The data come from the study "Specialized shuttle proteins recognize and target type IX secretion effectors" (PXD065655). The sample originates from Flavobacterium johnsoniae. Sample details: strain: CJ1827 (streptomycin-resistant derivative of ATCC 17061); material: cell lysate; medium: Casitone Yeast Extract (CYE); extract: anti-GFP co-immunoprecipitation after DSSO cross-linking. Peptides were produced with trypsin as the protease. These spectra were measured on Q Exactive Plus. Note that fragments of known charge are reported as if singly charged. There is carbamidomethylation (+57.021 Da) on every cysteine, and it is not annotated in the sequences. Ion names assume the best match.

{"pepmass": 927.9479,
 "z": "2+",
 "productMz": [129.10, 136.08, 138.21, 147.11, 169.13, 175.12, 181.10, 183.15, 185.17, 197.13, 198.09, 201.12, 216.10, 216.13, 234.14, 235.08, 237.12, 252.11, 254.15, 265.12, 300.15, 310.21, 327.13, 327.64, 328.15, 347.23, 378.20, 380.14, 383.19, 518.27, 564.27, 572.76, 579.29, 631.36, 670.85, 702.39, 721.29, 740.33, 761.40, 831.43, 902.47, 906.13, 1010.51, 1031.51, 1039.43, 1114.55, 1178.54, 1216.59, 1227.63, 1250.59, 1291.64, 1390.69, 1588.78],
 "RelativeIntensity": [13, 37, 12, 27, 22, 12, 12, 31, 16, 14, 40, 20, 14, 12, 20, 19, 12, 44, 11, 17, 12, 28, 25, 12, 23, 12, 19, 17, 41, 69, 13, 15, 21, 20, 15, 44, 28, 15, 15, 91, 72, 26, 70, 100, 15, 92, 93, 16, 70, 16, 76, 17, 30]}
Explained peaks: 136.08 -> Y immonium; 175.12 -> y1; 198.09 -> int. GGT-18; 216.10 -> int. GGT; 237.12 -> int. TY-28; 265.12 -> int. TY; 300.15 -> b3; 378.20 -> int. TYL; 383.19 -> b4-18; 518.27 -> y6; 564.27 -> b5; 631.36 -> y7; 702.39 -> y8; 831.43 -> y9; 902.47 -> y10; 1031.51 -> y11; 1114.55 -> y12-64; 1178.54 -> y12; 1227.63 -> y13-64; 1291.64 -> y13; 1390.69 -> y14-64
Top candidate: LADTYLM[Oxidation]EAEALGGTGAR (0.99)
Formula: C78H127N21O29S
Calculated monoisotopic mass: 1853.8829 Da
Precursor mass error: -0.9 ppm
Bonds covered: 10 of 17
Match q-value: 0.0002
Protein match: Starch-binding associating with outer membrane (SAMN05444388_101373, A0A1M5GES7)
Protein positions: 411-428
Organism: Flavobacterium johnsoniae
Neutral mass: 1853.881 Da
Residues the ladder does not order: L1-D3, T4-Y5, G13-A17